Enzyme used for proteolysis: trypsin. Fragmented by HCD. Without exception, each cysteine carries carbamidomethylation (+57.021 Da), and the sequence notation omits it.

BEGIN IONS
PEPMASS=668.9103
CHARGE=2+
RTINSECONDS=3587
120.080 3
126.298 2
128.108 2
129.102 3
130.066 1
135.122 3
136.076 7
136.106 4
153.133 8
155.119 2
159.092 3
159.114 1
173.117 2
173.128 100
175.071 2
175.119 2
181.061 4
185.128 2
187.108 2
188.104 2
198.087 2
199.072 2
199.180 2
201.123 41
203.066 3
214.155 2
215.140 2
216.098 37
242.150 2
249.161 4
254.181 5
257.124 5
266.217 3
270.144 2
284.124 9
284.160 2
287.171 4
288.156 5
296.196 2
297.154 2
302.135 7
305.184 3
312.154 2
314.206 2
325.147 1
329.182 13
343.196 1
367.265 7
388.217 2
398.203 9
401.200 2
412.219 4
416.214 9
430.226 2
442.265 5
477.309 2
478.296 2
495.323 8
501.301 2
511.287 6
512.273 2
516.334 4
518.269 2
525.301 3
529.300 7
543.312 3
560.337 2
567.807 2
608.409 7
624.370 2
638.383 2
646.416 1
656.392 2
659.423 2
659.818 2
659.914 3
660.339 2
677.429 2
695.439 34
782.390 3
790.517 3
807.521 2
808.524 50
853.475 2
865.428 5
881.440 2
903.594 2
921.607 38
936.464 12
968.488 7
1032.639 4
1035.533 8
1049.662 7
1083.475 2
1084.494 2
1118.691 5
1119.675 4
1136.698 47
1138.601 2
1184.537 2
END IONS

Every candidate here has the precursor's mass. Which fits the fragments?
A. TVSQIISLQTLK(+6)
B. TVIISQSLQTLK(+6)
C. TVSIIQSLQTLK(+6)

Option A, TVSQIISLQTLK(+6). The counts of b and y ions that match are 14 for A, 9 for B and 10 for C.

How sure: 0.99
Labelled peaks:
mz,ion
153.133,y1
266.217,y2
367.265,y3
495.323,y4
608.409,y5
695.439,y6
808.524,y7
921.607,y8
1049.662,y9
1136.698,y10
201.123,b2
288.156,b3
416.214,b4
529.300,b5
135.122,y1-H2O
136.106,y1-NH3
477.309,y4-H2O
478.296,y4-NH3
677.429,y6-H2O
790.517,y7-H2O
903.594,y8-H2O
1032.639,y9-NH3
516.334,y9-H2O(2+)
1118.691,y10-H2O
1119.675,y10-NH3
560.337,y10-NH3(2+)
270.144,b3-H2O
398.203,b4-H2O
511.287,b5-H2O
512.273,b5-NH3
624.370,b6-H2O
173.128,a2
388.217,a4
501.301,a5
159.114,internal VS-CO
187.108,internal VS
188.104,internal SQ-CO
198.087,internal SQ-H2O
214.155,internal QI-CO
215.140,internal TL
216.098,internal SQ
242.150,internal QI
296.196,internal IIS-H2O
314.206,internal IIS
329.182,internal SQI
343.196,internal LQT
430.226,internal SLQT
442.265,internal SQII